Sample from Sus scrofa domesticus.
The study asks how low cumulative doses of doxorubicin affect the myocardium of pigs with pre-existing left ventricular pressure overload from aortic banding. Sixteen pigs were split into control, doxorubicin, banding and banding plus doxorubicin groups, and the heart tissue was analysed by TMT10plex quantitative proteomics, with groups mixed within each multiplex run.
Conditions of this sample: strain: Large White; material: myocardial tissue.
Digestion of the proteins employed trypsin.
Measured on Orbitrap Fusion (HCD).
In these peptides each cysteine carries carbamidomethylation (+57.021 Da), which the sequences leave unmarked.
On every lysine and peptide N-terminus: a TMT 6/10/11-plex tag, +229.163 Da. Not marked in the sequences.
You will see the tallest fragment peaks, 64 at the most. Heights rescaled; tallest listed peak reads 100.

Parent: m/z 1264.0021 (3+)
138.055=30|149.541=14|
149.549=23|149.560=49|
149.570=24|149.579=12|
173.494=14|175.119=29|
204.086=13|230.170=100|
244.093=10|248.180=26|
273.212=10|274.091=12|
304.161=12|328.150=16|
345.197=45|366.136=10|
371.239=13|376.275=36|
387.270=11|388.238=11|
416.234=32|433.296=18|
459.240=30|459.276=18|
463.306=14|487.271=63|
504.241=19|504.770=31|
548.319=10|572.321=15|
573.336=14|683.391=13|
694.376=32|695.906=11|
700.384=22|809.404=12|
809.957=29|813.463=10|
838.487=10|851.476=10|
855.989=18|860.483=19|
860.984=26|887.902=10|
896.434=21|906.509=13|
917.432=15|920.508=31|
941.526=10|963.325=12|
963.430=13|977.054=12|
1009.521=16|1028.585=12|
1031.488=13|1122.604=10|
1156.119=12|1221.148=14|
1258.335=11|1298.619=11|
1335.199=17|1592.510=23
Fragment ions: 230.170 [tag ion], 345.197 [b1], 376.275 [y1], 388.238 [a2], 416.234 [b2], 459.276 [a3], 463.306 [y2], 487.271 [b3], 683.391 [b5], 694.376 [y4], 809.404 [y5], 855.989 [b12^2], 896.434 [y6], 920.508 [b13^2], 977.054 [b14^2], 1009.521 [y7], 1122.604 [y8], 1156.119 [b17^2], 1258.335 [parent-NH3^3]
Best hit: DAAPVLEGLKEEEITQEEIDLLSDACSK - very high, 99%
PTMs: only the fixed ones; Calculated monoisotopic mass: 3788.9850 Da; Mass error: -0.1 ppm; Intensity explained: 40%; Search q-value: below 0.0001